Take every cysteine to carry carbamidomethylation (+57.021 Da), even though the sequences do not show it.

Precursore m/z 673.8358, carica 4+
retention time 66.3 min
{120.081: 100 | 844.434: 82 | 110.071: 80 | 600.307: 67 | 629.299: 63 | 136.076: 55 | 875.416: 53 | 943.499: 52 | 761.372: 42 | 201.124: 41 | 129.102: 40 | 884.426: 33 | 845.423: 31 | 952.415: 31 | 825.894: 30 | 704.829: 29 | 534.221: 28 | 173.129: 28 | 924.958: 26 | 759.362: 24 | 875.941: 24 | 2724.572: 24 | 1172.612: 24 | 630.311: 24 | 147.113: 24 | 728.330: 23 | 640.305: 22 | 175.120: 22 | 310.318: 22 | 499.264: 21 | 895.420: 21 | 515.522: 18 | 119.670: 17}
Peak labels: [(110.071, "imm H"), (120.081, "imm F"), (175.120, "y1+"), (499.264, "b4+"), (534.221, "y10++"), (600.307, "b5+"), (629.299, "y6+"), (640.305, "y12++"), (704.829, "y13++"), (761.372, "y14++"), (825.894, "y15++"), (844.434, "b7+"), (875.416, "y16++"), (924.958, "y17++"), (943.499, "b8+"), (952.415, "y9+")]
Call: RDVQTPFVVELEVLDGHEPDGGQR
Reliability: 0.99
Modifications: none; Molecular formula: C116H182N34O40; Calculated mass: 2691.3253 Da; Mass error: -4.1 ppm; Explained intensity: 61%; Bonds covered: 12 of 23; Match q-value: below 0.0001; Neutral mass: 2691.314 Da

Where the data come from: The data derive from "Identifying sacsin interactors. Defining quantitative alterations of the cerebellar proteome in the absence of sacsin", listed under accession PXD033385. Species in the dataset: Homo sapiens and Mus musculus. Experimental condition: strain: C57BL/6; material: cerebellum; genotype: Sacs knockout; extract: whole tissue lysate (8 M urea); method: Orbitrap Exploris 480. Digestion of the proteins employed trypsin. Fragmentation used: HCD.